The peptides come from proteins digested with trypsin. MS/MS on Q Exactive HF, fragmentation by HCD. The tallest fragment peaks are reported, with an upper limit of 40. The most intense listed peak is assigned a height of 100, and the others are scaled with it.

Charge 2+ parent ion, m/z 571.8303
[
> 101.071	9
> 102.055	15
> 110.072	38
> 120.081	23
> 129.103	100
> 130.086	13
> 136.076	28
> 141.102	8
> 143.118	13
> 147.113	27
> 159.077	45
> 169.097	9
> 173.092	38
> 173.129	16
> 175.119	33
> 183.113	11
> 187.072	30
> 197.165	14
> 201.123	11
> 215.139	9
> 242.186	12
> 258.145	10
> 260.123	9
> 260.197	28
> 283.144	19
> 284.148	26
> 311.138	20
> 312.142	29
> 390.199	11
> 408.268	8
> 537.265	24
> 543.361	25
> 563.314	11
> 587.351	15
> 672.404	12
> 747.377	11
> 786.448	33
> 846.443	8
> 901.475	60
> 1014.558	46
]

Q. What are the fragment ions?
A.
ion	m/z
y1 +R	175.119
y5	543.361
y6 +E	672.404
y7 +N	786.448
y8 +D	901.475
y9 +L	1014.558
b2 +KL	242.186
prec-NH3++	563.314
imm(E)	102.055

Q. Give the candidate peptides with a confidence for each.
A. KLDNEALLAR
Estimated probability: 0.99

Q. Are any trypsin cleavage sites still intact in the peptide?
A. 1; cleavage was missed after K1.

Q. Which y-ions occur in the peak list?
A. y1, y5, y6, y7, y8 and y9.

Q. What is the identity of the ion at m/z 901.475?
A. What appears at m/z 901.475 is y8, namely the last 8 residues (DNEALLAR), charge 1+.

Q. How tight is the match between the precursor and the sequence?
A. The deviation from the calculated m/z of 571.8300 is +0.5 ppm.